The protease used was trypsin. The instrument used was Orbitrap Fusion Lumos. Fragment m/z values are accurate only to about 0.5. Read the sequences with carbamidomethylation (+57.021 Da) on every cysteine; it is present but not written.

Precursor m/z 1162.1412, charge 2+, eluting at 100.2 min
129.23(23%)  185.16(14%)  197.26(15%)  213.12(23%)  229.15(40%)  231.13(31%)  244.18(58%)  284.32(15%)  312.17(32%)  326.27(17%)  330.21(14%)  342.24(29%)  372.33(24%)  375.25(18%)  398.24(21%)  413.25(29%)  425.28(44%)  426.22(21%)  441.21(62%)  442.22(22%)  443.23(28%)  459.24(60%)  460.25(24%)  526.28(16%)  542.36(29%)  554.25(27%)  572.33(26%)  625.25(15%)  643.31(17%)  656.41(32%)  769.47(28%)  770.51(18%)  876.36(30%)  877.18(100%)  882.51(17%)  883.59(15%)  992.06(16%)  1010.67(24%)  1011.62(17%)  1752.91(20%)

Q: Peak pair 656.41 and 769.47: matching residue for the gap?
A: With a residue mass of 113.08, leucine or isoleucine (L/I) matches the gap of 113.06.

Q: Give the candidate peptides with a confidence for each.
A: IDITEPSVEETVQIINGLKPK (99%)

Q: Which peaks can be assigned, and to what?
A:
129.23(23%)[unassigned]  185.16(14%)[unassigned]  197.26(15%)[unassigned]  213.12(23%)[unassigned]  229.15(40%)[b2]  231.13(31%)[unassigned]  244.18(58%)[y2]  284.32(15%)[unassigned]  312.17(32%)[unassigned]  326.27(17%)[unassigned]  330.21(14%)[unassigned]  342.24(29%)[b3]  372.33(24%)[y3]  375.25(18%)[unassigned]  398.24(21%)[unassigned]  413.25(29%)[unassigned]  425.28(44%)[b4-H2O]  426.22(21%)[unassigned]  441.21(62%)[unassigned]  442.22(22%)[unassigned]  443.23(28%)[b4]  459.24(60%)[unassigned]  460.25(24%)[unassigned]  526.28(16%)[unassigned]  542.36(29%)[y5]  554.25(27%)[b5-H2O]  572.33(26%)[b5]  625.25(15%)[unassigned]  643.31(17%)[unassigned]  656.41(32%)[y6]  769.47(28%)[y7]  770.51(18%)[y7 13C]  876.36(30%)[unassigned]  877.18(100%)[unassigned]  882.51(17%)[y8]  883.59(15%)[unassigned]  992.06(16%)[unassigned]  1010.67(24%)[y9]  1011.62(17%)[y9 13C]  1752.91(20%)[unassigned]

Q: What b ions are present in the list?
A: b2, b3, b4 and b5.

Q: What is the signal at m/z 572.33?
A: m/z 572.33, ion b5, the first 5 residues (IDITE), charge 1+.

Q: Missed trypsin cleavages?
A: None were missed.

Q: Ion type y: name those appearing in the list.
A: y2, y3, y5, y6, y7, y8 and y9.